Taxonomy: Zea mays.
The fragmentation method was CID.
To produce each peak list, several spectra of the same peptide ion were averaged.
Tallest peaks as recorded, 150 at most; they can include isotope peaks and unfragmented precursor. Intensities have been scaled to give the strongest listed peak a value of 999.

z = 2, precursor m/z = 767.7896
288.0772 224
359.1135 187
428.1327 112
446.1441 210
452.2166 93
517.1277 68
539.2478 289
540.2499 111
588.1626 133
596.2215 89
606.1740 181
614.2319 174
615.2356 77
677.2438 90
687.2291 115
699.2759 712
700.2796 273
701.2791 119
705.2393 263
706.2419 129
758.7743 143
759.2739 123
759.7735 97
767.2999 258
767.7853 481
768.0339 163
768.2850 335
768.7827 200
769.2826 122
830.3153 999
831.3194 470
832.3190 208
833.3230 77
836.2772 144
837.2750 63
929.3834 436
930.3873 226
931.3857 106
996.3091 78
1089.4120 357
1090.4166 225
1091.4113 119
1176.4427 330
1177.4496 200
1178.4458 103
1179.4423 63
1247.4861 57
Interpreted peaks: y3 at 452.2166, y4 at 539.2478, y5 at 699.2759, y6 at 830.3153, y7 at 929.3834, y8 at 1089.4120, y9 at 1176.4427, y10 at 1247.4861, b3 at 288.0772, b4 at 359.1135, b5 at 446.1441, b6 at 606.1740, b7 at 705.2393, b8 at 836.2772, b9 at 996.3091, b5-H2O at 428.1327, b6-H2O at 588.1626, b7-H2O at 687.2291, a7 at 677.2438, precursor-H2O²⁺ at 758.7743, precursor²⁺ at 767.7853, y4 iso1 at 540.2499, y5 iso1 at 700.2796, y5 iso2 at 701.2791, b7 iso1 at 706.2419, precursor-H2O²⁺ iso1 at 759.2739, precursor-H2O²⁺ iso2 at 759.7735, precursor²⁺ iso1 at 768.2850, precursor²⁺ iso2 at 768.7827, precursor²⁺ iso3 at 769.2826, y6 iso1 at 831.3194, y6 iso2 at 832.3190, y6 iso3 at 833.3230, b8 iso1 at 837.2750, y7 iso1 at 930.3873, y7 iso2 at 931.3857, y8 iso1 at 1090.4166, y8 iso2 at 1091.4113, y9 iso1 at 1177.4496, y9 iso2 at 1178.4458, y9 iso3 at 1179.4423
Suggested sequence: DGDASC[Carbamidomethyl]VMC[Carbamidomethyl]SYNR (99%)
Monoisotopic mass: 1533.5646 Da | Bond coverage: 8 of 12